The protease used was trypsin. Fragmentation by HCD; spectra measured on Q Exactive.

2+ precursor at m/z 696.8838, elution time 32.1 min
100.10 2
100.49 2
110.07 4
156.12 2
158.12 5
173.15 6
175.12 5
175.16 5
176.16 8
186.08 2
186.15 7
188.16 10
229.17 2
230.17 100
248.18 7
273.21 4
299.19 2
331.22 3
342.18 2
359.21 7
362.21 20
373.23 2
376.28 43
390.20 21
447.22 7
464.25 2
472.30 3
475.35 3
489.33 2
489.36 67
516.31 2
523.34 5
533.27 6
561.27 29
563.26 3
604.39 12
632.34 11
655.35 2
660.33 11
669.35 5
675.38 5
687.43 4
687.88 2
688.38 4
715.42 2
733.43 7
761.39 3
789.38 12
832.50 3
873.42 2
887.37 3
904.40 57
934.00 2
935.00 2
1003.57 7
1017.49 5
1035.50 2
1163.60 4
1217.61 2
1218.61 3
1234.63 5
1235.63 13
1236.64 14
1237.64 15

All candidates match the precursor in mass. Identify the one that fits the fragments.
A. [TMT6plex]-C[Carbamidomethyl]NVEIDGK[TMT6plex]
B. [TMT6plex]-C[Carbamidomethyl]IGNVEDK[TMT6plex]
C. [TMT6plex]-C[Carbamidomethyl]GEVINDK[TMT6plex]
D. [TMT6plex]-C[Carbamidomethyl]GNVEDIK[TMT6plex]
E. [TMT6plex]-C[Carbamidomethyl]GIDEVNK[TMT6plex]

D ([TMT6plex]-C[Carbamidomethyl]GNVEDIK[TMT6plex]).

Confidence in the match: near certain
Ion assignments: 376.28 [y1], 489.36 [y2], 604.39 [y3], 733.43 [y4], 832.50 [y5], 1003.57 [y7], 390.20 [b1], 447.22 [b2], 561.27 [b3], 660.33 [b4], 789.38 [b5], 904.40 [b6], 1017.49 [b7], 715.42 [y4-18], 887.37 [b6-17], 362.21 [a1], 533.27 [a3], 632.34 [a4], 687.88 [p-18^2], 688.38 [p-17^2], 230.17 [cleaved tag]